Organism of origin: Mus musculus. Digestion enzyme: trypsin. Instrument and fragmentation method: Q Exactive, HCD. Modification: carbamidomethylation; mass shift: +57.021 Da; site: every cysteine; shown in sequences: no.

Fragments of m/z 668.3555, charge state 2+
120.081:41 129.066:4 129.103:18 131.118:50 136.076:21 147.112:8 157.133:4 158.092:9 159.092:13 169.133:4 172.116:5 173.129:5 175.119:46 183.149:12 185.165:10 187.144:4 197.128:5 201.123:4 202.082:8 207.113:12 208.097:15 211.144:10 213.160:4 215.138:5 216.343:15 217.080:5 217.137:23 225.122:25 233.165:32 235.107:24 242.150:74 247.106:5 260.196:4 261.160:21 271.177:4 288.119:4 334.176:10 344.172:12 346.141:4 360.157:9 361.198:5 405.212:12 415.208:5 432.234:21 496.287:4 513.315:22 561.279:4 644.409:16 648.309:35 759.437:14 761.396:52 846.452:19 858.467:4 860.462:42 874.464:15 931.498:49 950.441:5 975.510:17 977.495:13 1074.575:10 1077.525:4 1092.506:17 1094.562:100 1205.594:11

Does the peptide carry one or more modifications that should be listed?
No, there is none to report.

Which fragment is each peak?
y1 +R (175.119), y2 +W (361.198), y3 +A (432.234), y4 +E (561.279), y5 +S (648.309), y6 +I (761.396), y7 +V (860.462), y8 +A (931.498), y9 +Y (1094.562), b2 +LQ (242.150), b3 +Y (405.212), b9 (975.510), y1-NH3 (158.092), y2-NH3 (344.172), y3-NH3 (415.208), y10-NH3 (1205.594), b2-NH3 (225.122), IS-CO internal (173.129), VI-CO internal (185.165), IS internal (201.123), YA-CO internal (207.113), VI internal (213.160), SE internal (217.080), YA internal (235.107), SEA internal (288.119), YAV internal (334.176), immonium Y (136.076), immonium W (159.092)

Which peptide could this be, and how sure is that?
- LQYAVISEAWR	confident

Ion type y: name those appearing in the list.
y1, y2, y3, y4, y5, y6, y7, y8 and y9.

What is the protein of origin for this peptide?
Lambda-crystallin homolog (Cryl1, Q99KP3), residues 198 to 208.

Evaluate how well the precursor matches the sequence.
The theoretical m/z is 668.3564, which gives an error of -1.4 ppm.